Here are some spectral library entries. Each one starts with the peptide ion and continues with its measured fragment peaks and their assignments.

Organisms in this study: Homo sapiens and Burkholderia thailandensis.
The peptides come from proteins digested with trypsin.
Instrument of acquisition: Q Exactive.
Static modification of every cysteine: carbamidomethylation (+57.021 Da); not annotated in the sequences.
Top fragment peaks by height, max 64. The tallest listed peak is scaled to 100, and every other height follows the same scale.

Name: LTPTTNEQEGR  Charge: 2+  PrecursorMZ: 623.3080
116.07 (1)
125.11 (2)
142.12 (8)
152.11 (4)
169.13 (3)
171.11 (13) "internal TP-CO"
175.12 (2) "y1"
181.10 (5) "internal TP-H2O"
187.14 (21) "a2"
199.11 (14) "internal TP"
215.14 (14) "b2"
232.14 (9) "y2"
282.14 (5) "internal TPT-H2O"
300.16 (2) "internal TPT"
361.18 (4) "y3"
370.70 (1)
379.71 (4)
408.19 (2) "y7-H2O²⁺"
408.68 (1) "y7-NH3²⁺"
449.70 (1)
467.71 (1) "y8²⁺"
485.22 (1)
485.72 (1)
489.24 (8) "y4"
489.72 (2)
490.24 (1)
494.23 (1)
498.23 (12)
499.23 (1)
507.24 (7) "y9-H2O²⁺"
507.73 (9) "y9-NH3²⁺"
516.24 (100) "y9²⁺"
543.24 (2) "internal PTTNE"
557.76 (1) "y10-H2O²⁺"
566.77 (5) "y10²⁺"
590.33 (1)
614.30 (3) "precursor-H2O²⁺"
618.28 (6) "y5"
715.30 (1) "y6-NH3"
732.33 (11) "y6"
800.34 (1)
815.36 (1) "y7-H2O"
816.36 (2) "y7-NH3"
833.38 (30) "y7"
916.41 (1) "y8-H2O"
932.48 (1)
933.49 (2)
934.42 (20) "y8"
944.41 (5)
1013.47 (2) "y9-H2O"
1014.46 (2)
1031.48 (40) "y9"
Estimated probability: 0.99

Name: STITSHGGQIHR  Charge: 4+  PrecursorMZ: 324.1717
101.07 (14) "imm(Q)"
110.07 (93) "imm(H)"
115.05 (4) "internal GG"
115.09 (5)
116.07 (92)
129.07 (6)
138.07 (4)
142.12 (15)
143.08 (46)
143.12 (5)
152.11 (5)
156.59 (6) "y2²⁺"
157.11 (4) "y1-H2O"
158.09 (4) "y1-NH3"
161.09 (49) "a2"
167.09 (7) "internal HG-CO"
169.13 (13)
171.08 (6) "b2-H2O"
175.12 (59) "y1"
179.09 (5)
187.14 (80) "internal TI-CO"
189.09 (25) "b2"
195.09 (15) "internal HG"
197.10 (7) "internal SH-CO"
197.13 (27) "internal TI-H2O"
208.07 (5)
215.14 (10) "internal TI"
225.10 (28) "internal SH"
246.10 (4)
252.15 (5)
268.16 (4)
268.65 (4) "y4-NH3²⁺"
268.81 (15) "y7³⁺"
290.12 (5)
295.15 (6) "y2-NH3"
297.82 (9) "y8³⁺"
308.14 (14)
312.18 (37) "y2"
325.83 (7)
326.14 (10)
331.51 (10) "y9³⁺"
334.18 (14) "y6²⁺"
380.17 (4) "internal HGGQ"
394.20 (10) "y7-NH3²⁺"
402.71 (93) "y7²⁺"
419.70 (10)
425.26 (20) "y3"
428.71 (6)
437.72 (4) "y8-NH3²⁺"
446.23 (22) "y8²⁺"
457.22 (6)
465.74 (4)
478.74 (4)
487.75 (5) "y9-H2O²⁺"
488.25 (6)
493.25 (6)
496.75 (49) "y9²⁺"
553.32 (6) "y4"
568.24 (6)
610.34 (22) "y5"
630.31 (4)
650.34 (10) "y6-NH3"
667.36 (100) "y6"
804.42 (9) "y7"
Estimated probability: 0.99